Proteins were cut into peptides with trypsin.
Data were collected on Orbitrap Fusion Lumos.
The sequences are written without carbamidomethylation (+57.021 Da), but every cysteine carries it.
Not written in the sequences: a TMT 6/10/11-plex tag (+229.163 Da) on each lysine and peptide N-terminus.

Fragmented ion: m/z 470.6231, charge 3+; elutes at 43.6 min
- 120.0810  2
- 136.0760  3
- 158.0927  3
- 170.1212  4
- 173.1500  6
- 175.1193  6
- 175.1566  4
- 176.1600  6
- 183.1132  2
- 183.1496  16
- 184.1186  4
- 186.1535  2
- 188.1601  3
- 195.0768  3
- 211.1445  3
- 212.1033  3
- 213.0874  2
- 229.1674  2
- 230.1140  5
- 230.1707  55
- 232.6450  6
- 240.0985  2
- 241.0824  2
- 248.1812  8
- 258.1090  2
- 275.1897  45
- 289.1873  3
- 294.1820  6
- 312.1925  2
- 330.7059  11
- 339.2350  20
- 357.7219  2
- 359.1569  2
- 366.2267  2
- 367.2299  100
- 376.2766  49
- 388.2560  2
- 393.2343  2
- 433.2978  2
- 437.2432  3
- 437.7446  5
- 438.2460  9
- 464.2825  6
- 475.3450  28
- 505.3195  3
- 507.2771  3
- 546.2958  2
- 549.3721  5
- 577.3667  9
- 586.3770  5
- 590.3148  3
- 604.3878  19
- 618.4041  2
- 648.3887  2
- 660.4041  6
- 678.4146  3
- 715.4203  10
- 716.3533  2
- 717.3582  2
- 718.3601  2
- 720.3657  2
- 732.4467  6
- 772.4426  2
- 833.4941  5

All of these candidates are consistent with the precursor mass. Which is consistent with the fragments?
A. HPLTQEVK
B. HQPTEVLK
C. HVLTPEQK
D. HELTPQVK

A: HPLTQEVK. The counts of b and y ions that match are 12 for A, 3 for B, 3 for C and 4 for D.

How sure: 99%
Peak annotations: 183.15 [internal PL-CO], 184.12 [b1^2], 211.14 [internal PL], 212.10 [internal TQ-H2O], 230.11 [internal TQ], 230.17 [cleaved tag], 232.65 [b2^2], 240.10 [internal QE-H2O], 258.11 [internal QE], 289.19 [b3^2], 294.18 [y3-NH3^2], 312.19 [internal PLT], 330.71 [b4-H2O^2], 339.24 [a1], 357.72 [y4-H2O^2], 359.16 [internal TQE], 367.23 [b1], 376.28 [y1], 464.28 [b2], 475.35 [y2], 549.37 [a3], 577.37 [b3], 586.38 [y3-H2O], 604.39 [y3], 660.40 [b4-H2O], 678.41 [b4], 715.42 [y4-NH3], 732.45 [y4], 833.49 [y5]